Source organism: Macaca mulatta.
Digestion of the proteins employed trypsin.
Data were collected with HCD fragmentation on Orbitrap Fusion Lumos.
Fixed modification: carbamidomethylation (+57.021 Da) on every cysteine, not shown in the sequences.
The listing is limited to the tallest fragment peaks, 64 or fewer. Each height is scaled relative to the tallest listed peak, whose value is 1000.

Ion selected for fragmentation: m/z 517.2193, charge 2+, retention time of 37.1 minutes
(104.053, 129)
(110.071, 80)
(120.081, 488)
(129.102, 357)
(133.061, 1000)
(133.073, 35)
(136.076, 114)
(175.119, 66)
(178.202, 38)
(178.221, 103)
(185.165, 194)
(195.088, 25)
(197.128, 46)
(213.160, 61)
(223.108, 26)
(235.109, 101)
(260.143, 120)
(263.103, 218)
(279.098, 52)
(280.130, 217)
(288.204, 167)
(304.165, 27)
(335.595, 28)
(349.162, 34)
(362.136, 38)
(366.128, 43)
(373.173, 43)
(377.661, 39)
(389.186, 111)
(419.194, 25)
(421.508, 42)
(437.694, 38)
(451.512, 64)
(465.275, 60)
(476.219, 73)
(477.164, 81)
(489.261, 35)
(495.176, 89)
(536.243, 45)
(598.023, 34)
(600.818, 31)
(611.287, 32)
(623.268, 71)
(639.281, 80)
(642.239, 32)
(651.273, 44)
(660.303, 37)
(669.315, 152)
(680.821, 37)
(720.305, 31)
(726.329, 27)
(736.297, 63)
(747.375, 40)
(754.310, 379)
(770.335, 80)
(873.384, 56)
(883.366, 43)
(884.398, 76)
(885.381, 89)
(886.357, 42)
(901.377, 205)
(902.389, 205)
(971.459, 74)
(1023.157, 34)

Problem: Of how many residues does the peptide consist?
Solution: Its length is 8 residues.

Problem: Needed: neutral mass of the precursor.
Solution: 1032.424 Da = 2 × (m/z − 1.00728).

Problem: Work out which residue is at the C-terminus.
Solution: Asparagine (N)

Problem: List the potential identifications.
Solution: MKESYDFN, probability 99%

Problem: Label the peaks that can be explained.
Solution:
133.061 → y1
120.081 → imm. F
754.310 → b6
263.103 → y2-NH3
280.130 → y2
901.377 → b7
902.389 → y7
104.053 → imm. M
260.143 → b2
136.076 → imm. Y
389.186 → b3
495.176 → int(ESYD)
639.281 → b5
476.219 → b4
736.297 → b6-H2O
873.384 → a7
279.098 → int(YD)
883.366 → b7-H2O
366.128 → int(SYD)
377.661 → b6^2+
611.287 → a5

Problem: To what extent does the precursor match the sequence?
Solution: Calc. m/z 517.2184, error +1.7 ppm.

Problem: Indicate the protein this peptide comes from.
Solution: Cystatin kininogen-type domain-containing protein (KNG1, G7MK69), residues 631 to 638.

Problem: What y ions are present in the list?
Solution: y1, y2 and y7.

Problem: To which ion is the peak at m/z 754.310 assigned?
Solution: You are looking at b6 at m/z 754.310, which corresponds to the first 6 residues (MKESYD), charge 1+.